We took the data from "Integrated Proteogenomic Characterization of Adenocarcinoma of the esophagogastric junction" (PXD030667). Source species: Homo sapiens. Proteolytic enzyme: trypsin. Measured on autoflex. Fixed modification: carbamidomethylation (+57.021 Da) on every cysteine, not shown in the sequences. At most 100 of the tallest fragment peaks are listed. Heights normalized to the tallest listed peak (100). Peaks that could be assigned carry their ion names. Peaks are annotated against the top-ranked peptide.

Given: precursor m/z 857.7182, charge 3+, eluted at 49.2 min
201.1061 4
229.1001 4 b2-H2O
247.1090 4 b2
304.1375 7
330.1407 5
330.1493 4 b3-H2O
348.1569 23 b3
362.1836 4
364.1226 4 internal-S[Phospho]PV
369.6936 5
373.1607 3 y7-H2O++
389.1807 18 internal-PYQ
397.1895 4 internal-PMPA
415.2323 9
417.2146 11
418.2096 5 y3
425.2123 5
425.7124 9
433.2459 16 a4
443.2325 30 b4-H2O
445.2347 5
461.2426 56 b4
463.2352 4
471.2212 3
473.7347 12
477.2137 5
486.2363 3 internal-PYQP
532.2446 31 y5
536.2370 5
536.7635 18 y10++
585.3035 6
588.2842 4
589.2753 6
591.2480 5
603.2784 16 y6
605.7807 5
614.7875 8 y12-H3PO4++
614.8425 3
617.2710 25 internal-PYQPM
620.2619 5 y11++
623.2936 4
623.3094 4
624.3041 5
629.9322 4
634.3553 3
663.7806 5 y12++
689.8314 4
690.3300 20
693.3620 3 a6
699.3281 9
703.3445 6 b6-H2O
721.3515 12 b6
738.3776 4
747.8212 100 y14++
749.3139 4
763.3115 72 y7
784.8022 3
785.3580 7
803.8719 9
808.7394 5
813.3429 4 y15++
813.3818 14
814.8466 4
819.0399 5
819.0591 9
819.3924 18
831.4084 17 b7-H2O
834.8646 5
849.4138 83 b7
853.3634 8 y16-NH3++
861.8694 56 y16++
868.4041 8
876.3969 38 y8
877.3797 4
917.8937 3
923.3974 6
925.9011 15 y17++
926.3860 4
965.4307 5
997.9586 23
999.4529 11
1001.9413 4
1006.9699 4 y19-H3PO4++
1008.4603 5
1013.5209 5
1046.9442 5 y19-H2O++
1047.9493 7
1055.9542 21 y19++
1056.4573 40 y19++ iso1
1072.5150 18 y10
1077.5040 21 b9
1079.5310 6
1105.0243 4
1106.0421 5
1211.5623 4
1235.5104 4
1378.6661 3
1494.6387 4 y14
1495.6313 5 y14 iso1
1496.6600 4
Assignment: VM[Oxidation]TIPYQPMPASS[Phospho]PVICAGGQDR, 95%
Modifications: oxidation on M2 and phosphorylation on S13; Calculated mass: 2570.1369 Da; Share of listed intensity explained: 69%; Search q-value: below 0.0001; Observed mass: 2570.133 Da; Order not fixed by the main ion series: V1-M2, P5-Y6, P10-A11, P14-V15, Q21-R23